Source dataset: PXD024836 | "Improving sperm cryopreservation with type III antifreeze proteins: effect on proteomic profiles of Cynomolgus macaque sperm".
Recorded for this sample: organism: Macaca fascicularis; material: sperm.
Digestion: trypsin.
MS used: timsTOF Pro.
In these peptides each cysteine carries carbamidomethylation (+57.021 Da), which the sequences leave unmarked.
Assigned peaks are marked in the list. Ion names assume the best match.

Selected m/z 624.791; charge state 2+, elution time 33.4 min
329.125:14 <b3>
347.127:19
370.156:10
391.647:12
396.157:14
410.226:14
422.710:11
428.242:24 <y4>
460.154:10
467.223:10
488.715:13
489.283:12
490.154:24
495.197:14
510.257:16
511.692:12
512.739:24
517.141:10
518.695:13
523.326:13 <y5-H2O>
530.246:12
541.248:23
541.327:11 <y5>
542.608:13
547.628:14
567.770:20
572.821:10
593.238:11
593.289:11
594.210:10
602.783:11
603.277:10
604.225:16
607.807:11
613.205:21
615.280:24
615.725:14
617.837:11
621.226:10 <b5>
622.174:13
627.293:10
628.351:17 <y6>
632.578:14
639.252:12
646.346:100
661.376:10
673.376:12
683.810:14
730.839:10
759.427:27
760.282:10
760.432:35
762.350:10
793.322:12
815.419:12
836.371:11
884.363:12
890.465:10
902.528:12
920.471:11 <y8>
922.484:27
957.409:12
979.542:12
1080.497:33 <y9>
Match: PACEYSLPSPK 0.75; none of these 0.25
Neutral mass: 1247.567 Da